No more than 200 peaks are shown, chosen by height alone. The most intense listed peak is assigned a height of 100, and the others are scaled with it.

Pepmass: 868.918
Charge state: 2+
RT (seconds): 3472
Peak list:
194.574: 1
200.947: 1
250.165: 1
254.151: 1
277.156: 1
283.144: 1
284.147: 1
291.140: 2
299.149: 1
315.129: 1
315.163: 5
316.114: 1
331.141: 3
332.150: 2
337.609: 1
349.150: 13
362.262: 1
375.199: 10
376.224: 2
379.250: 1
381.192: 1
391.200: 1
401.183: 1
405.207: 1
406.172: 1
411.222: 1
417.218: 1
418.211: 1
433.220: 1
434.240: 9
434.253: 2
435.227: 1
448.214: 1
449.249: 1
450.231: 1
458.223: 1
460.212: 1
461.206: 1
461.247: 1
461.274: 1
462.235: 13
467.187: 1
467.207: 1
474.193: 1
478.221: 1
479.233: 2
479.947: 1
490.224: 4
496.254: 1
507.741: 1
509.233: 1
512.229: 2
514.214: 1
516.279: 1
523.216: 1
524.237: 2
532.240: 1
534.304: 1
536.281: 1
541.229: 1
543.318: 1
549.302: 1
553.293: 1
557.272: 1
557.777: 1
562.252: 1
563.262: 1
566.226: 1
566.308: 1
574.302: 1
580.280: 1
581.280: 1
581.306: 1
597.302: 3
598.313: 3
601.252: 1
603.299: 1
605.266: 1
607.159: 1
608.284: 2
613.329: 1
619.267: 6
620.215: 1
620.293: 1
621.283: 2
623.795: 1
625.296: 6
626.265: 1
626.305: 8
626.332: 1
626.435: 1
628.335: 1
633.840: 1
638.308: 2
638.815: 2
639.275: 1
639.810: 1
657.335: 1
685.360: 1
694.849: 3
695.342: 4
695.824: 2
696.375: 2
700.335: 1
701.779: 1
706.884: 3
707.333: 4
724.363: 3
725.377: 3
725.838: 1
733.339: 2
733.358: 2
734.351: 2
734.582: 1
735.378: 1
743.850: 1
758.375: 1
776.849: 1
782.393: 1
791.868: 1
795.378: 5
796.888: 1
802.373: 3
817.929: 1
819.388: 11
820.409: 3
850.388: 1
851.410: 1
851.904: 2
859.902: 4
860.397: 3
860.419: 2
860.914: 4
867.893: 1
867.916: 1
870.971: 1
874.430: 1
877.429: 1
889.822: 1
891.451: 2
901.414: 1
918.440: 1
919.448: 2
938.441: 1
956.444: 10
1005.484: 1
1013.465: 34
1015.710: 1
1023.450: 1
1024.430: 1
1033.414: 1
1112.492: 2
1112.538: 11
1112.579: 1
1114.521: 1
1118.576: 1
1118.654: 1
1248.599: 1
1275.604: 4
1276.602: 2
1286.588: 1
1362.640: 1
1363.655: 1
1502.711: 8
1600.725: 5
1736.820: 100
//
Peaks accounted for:
mz,ion
375.199,y3 +AER
490.224,y4 +D
619.267,y5 +E
819.388,y7 +SI
956.444,y8 +H
1013.465,y9 +G
1112.538,y10 +V
1275.604,y11 +Y
638.308,y11++
694.849,y12++ +I
1502.711,y13 +N
795.378,y14++ +S
349.150,b3 +FSN
462.235,b4 +I
625.296,b5 +Y
724.363,b6 +V
918.440,b8 +GH
1005.484,b9 +S
1118.576,b10 +I
1362.640,b12 +ED
601.252,y5-H2O
802.373,y7-NH3
401.183,y7-H2O++
938.441,y8-H2O
331.141,b3-H2O
707.333,b6-NH3
901.414,b8-NH3
434.240,a4
597.302,a5
696.375,a6
859.902,prec-H2O++
860.419,prec-NH3++
1736.820,prec
277.156,internal IY
316.114,internal EDA
376.224,internal IYV
391.200,internal NIY
638.815,y11++ M+1
860.397,prec-H2O++ M+1
1276.602,y11 M+1
1363.655,b12 M+1
Match: FSNIYVGHSIEDAER (prob. 99%)
Modified residues: none; Molecular formula: C76H113N21O26; Monoisotopic mass: 1735.8166 Da; Matched intensity: 64%; Bond coverage: 12 of 14; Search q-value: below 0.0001; From protein: Calnexin homolog (cal1, P36581); Residues: 401-415; Neutral mass: 1735.821 Da; Residues the ladder does not order: A13-R15

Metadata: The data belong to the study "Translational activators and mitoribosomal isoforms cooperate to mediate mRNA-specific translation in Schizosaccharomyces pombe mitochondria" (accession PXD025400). Sample species: Schizosaccharomyces pombe 927. Digestion was done with trypsin. The instrument used was timsTOF Pro.